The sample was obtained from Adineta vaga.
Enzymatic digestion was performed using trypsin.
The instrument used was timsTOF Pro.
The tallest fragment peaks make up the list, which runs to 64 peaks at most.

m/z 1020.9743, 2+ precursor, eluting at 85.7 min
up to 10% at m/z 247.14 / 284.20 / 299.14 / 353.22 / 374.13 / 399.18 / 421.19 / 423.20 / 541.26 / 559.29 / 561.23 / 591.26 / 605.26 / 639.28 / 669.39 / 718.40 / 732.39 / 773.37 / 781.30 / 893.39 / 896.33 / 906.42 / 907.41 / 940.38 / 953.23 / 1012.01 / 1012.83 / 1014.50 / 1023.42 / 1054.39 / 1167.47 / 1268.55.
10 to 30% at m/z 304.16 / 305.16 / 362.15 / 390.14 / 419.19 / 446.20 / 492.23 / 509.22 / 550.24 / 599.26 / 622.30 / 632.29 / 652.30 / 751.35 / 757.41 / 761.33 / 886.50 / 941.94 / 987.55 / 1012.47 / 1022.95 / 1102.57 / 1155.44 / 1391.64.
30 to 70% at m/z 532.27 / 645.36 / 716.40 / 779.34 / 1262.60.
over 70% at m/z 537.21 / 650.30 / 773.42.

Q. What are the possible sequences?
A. SAAC[Carbamidomethyl]FIEC[Carbamidomethyl]DTLGALLDER
Confidence in the match: confident

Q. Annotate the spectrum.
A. 773.42 = y7, 650.30 = b6, 537.21 = b5, 645.36 = y5, 532.27 = y4, 779.34 = b7, 1262.60 = y11, 716.40 = y6, 419.19 = y3, 1102.57 = y10, 1391.64 = y12, 886.50 = y8, 1012.47 = p-NH3^2, 761.33 = b7-H2O, 390.14 = b4, 632.29 = b6-H2O, 941.94 = y16^2, 987.55 = y9, 622.30 = a6, 509.22 = a5, 304.16 = y2, 751.35 = a7, 550.24 = int C[Carbamidomethyl]FIE, 492.23 = int AC[Carbamidomethyl]FI, 362.15 = a4, 1155.44 = b10, 906.42 = y15^2, 1054.39 = b9, 1268.55 = b11

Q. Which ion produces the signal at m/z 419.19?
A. Peak m/z 419.19 -> y3: the last 3 residues (DER), charge 1+.